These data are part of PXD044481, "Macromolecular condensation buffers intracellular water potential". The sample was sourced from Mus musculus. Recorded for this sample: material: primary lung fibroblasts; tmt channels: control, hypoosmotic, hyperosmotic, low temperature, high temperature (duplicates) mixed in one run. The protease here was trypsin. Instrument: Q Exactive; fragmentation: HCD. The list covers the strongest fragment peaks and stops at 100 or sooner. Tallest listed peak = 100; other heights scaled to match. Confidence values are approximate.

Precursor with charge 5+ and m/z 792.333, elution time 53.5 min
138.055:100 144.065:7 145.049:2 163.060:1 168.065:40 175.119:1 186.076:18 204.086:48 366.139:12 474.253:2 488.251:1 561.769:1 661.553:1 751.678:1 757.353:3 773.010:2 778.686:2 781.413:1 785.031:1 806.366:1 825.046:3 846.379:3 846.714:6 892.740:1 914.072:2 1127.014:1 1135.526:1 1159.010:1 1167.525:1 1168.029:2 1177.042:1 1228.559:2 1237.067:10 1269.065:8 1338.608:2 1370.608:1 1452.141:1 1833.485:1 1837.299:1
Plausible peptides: {"[TMT6plex]-RHEEGHM[Oxidation]LN[Glycan:HexNAc4Hex5]C[Carbamidomethyl]TC[Carbamidomethyl]FGQGR with an M+1 precursor": "high, 90%"}
Molecular formula: C153[13C]4H251N36[15N]O75S3
Intensity explained: 86%
Protein's organism: Mus musculus
Order not shown by the fragments: R1-E4, G5-H6, L8-G16
Fragment annotation: HexNAc fragment oxonium at 138.055; HexNAc fragment oxonium at 144.065; HexNAc-2H2O oxonium at 168.065; y1 at 175.119; HexNAc-H2O oxonium at 186.076; HexNAc oxonium at 204.086; HexHexNAc oxonium at 366.139; b6++ at 488.251; b7++ at 561.769; Y0+++ at 778.686; b4 at 781.413; Y1+++ at 846.379; Y1+++ isotope at 846.714; Y2+++ at 914.072; Y0++ at 1167.525; Y0++ isotope at 1168.029; Y1++ at 1269.065; Y2++ at 1370.608